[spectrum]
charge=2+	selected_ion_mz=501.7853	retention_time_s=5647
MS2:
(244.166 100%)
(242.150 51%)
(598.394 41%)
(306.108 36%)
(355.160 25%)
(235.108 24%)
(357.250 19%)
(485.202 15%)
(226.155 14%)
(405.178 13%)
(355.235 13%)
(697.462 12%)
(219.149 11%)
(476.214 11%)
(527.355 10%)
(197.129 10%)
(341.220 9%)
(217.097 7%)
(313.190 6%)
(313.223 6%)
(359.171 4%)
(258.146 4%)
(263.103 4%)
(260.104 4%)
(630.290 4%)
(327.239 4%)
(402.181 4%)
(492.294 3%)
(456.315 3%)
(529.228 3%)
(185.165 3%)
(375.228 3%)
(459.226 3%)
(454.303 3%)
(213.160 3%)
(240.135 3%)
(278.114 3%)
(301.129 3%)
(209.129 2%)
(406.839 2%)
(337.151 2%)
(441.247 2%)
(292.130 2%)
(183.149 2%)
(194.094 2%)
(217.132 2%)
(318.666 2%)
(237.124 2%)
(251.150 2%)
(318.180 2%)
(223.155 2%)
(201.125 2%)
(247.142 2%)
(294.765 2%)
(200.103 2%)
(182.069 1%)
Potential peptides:
1. [+43.0058]-DFVAAVLPK [85%]
PTMs: carbamylation on the N-terminus
Formula: C47H75N11O13
Monoisotopic mass: 1001.5546 Da
Share of listed intensity explained: 65%
Observed mass: 1001.556 Da
Ion assignments: int. VL-28 at 185.165, int. VL at 213.160, y2-18 at 226.155, int. VAA at 242.150, y2 at 244.166, a2 at 278.114, b2 at 306.108, int. FVA at 318.180, int. VAAV at 341.220, int. AAVL at 355.235, y3 at 357.250, b3 at 405.178, y4 at 456.315, b4 at 476.214, y5 at 527.355, y6 at 598.394, y7 at 697.462

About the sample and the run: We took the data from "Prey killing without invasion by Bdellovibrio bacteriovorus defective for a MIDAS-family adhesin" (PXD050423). Sample conditions: organism: Escherichia coli prey with Bdellovibrio bacteriovorus predator; strain: B. bacteriovorus HD100 Δbd0875 on E. coli S17-1; material: empty bdelloplasts enriched by Percoll gradient; genotype: predator deletion of bd0875 (MIDAS adhesin). Digestion enzyme: trypsin. The instrument in this experiment was Q Exactive; ions were fragmented by HCD.